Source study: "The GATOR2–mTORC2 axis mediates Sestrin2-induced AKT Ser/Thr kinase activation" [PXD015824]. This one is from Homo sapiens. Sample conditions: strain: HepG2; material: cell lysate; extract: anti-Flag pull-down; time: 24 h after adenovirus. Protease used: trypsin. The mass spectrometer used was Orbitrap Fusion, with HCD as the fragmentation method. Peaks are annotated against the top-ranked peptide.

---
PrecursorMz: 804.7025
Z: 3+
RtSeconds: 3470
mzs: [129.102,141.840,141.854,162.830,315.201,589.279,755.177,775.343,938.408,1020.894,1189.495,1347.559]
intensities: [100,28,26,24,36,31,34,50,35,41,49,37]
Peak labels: 315.201 (y3), 589.279 (y5), 775.343 (y7), 938.408 (y8), 1189.495 (y11), 1347.559 (y13), 129.102 (y1-18)
Potential peptides:
#1 KLNLC(+57.02)LYC(+57.02)GTGGHYADNC(+57.02)PAK - probable
Modifications: carbamidomethylation on C5, carbamidomethylation on C8 and carbamidomethylation on C18 | Chemical formula: C102H158N30O32S3 | Share of listed intensity explained: 69% | Bonds covered: 6 of 20 | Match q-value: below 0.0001 | Neutral mass: 2411.086 Da